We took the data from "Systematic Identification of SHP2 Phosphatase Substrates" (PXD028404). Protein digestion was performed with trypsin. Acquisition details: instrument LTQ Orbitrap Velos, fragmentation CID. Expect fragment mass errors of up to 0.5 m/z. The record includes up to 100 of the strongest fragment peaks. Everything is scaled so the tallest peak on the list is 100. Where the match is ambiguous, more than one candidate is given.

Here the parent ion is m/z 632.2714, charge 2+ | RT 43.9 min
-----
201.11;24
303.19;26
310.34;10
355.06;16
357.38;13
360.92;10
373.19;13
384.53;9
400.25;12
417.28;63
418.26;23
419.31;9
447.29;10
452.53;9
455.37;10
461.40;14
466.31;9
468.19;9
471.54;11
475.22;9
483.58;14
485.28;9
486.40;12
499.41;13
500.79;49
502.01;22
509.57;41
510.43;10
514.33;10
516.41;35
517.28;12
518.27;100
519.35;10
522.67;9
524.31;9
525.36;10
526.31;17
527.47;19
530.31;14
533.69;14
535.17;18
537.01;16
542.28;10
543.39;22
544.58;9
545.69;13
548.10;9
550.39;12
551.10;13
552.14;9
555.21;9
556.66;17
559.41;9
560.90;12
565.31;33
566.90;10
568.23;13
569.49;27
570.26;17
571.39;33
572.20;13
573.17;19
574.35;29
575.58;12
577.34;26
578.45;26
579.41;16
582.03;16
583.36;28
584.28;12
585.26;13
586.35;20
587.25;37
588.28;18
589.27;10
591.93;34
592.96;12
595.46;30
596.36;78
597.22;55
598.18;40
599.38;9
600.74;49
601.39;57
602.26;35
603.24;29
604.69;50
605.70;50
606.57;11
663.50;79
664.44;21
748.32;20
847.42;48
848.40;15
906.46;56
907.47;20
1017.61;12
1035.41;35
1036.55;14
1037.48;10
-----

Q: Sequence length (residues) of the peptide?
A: Length: 9 residues.

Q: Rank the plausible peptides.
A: DIEY(ph)FVNQR 99%

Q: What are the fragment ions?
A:
303.19  y2
417.28  y3
516.41  y4
663.50  y5
906.46  y6
1035.41  y7
518.27  y7(2+)
601.39  b4
748.32  b5
847.42  b6
201.11  a2
418.26  y3 13C
517.28  y4 13C
664.44  y5 13C
848.40  b6 13C
907.47  y6 13C
1036.55  y7 13C

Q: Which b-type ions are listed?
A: b4, b5 and b6.

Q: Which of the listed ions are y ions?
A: y2, y3, y4, y5, y6 and y7.

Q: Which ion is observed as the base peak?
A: m/z 518.27 is labelled y7(2+), which refers to the last 7 residues (EYFVNQR), charge 2+.

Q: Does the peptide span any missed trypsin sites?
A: No missed sites.